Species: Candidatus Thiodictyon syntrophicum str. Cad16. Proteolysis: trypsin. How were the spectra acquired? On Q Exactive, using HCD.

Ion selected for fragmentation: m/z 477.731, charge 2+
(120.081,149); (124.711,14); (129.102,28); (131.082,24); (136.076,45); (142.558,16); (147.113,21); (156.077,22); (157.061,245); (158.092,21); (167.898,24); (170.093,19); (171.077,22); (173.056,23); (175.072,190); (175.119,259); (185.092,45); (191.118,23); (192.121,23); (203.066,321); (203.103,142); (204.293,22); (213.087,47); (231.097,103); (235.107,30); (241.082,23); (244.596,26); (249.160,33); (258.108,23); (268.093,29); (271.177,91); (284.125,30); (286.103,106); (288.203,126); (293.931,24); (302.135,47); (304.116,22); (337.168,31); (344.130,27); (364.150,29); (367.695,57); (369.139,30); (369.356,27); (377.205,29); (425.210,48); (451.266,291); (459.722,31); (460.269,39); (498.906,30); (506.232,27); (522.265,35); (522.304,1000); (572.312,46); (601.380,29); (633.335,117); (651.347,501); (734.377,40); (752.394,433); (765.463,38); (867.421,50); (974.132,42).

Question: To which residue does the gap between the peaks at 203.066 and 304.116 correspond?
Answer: Spacing 101.050 -> threonine (T), residue mass 101.048.

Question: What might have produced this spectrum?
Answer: SDTEAYIR
Probability: 0.99

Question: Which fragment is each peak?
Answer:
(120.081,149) ?; (124.711,14) ?; (129.102,28) ?; (131.082,24) ?; (136.076,45) imm. Y; (142.558,16) ?; (147.113,21) ?; (156.077,22) ?; (157.061,245) ?; (158.092,21) y1-NH3+; (167.898,24) ?; (170.093,19) ?; (171.077,22) ?; (173.056,23) ?; (175.072,190) a2+; (175.119,259) y1+; (185.092,45) ?; (191.118,23) ?; (192.121,23) ?; (203.066,321) b2+; (203.103,142) int TE-CO; (204.293,22) ?; (213.087,47) int TE-H2O; (231.097,103) int TE; (235.107,30) int AY; (241.082,23) ?; (244.596,26) ?; (249.160,33) ?; (258.108,23) ?; (268.093,29) ?; (271.177,91) y2-NH3+; (284.125,30) int TEA-H2O; (286.103,106) b3-H2O+; (288.203,126) y2+; (293.931,24) ?; (302.135,47) int TEA; (304.116,22) b3+; (337.168,31) ?; (344.130,27) ?; (364.150,29) int EAY; (367.695,57) y6-H2O++; (369.139,30) ?; (369.356,27) ?; (377.205,29) ?; (425.210,48) y7-H2O++; (451.266,291) y3+; (459.722,31) ?; (460.269,39) ?; (498.906,30) ?; (506.232,27) ?; (522.265,35) ?; (522.304,1000) y4+; (572.312,46) ?; (601.380,29) ?; (633.335,117) y5-H2O+; (651.347,501) y5+; (734.377,40) y6-H2O+; (752.394,433) y6+; (765.463,38) ?; (867.421,50) y7+; (974.132,42) ?.

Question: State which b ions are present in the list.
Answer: b2 and b3.

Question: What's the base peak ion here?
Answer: The m/z 522.304 peak is y4+, meaning the last 4 residues (AYIR), charge 1+.

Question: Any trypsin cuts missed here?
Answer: Missed sites: 0.

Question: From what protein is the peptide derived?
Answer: Cardiolipin synthase N-terminal domain-containing protein (THSYN_18220, A0A2K8UAS0), residues 81 to 88.